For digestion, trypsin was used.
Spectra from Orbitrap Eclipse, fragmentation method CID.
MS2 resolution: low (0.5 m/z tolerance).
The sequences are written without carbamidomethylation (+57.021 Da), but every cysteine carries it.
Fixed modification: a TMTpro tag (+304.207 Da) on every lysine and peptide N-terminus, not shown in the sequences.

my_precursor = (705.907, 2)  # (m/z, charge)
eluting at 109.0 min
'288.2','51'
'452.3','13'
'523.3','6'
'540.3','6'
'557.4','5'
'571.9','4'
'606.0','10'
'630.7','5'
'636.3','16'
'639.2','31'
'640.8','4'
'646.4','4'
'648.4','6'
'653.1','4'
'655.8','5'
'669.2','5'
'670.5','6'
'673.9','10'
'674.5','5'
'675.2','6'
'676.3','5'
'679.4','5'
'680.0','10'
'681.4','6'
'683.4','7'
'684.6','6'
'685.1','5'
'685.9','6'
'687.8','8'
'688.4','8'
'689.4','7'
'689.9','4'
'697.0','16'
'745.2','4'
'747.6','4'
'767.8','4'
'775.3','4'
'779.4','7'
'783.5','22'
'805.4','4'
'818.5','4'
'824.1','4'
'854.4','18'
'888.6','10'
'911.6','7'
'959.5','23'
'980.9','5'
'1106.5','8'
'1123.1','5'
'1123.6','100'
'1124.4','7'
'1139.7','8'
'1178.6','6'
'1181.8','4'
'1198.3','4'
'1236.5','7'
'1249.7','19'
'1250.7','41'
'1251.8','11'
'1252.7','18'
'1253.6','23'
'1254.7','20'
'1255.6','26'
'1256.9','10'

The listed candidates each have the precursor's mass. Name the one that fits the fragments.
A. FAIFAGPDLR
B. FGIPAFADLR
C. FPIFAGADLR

Answer: A
Series b and y, matched ions: 13 for A, 5 for B and 5 for C.

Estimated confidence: 0.99
Marked peaks: 288.2 y2, 557.4 y5, 775.3 y7, 888.6 y8, 959.5 y9, 452.3 b1, 523.3 b2, 636.3 b3, 783.5 b4, 854.4 b5, 911.6 b6, 1123.6 b8, 540.3 y5-NH3, 697.0 precursor-H2O^2